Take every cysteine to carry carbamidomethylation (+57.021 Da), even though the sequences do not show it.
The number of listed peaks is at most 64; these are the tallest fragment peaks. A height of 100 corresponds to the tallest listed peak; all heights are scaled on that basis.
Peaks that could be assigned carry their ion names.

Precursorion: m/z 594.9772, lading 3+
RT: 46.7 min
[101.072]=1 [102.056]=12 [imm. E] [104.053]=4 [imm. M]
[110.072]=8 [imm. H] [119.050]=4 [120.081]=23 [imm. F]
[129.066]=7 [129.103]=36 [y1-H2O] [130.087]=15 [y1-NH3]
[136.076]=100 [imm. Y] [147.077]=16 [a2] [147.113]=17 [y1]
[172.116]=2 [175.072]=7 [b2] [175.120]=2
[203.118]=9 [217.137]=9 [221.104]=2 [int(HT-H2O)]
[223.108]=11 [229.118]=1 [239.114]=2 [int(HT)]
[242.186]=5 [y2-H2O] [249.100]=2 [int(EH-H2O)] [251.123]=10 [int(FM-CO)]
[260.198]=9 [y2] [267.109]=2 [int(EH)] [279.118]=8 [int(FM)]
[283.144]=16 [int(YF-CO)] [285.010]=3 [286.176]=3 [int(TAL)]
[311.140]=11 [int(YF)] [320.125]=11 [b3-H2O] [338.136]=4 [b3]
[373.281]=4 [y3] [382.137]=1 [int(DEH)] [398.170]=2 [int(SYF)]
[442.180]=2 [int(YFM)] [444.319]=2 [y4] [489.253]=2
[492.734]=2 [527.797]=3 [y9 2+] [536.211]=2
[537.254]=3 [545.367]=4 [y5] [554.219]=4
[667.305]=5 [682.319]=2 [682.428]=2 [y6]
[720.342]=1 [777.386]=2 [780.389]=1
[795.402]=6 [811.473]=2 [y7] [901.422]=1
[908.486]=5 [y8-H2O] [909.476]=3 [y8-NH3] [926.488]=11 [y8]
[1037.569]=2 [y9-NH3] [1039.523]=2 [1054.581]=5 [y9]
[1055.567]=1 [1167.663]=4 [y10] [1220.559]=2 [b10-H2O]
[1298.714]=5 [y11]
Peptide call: SSYFMLKDEHTALLK
Match confidence: high
Other possibilities: none
Elemental formula: C81H127N19O24S
Theoretical neutral mass: 1781.9022 Da
Share of listed intensity explained: 82%
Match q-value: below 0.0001

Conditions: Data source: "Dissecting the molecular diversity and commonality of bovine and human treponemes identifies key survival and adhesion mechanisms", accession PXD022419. Sample conditions: material: cell pellet. The protein sample was treated with trypsin for digestion. MS instrument: Q Exactive.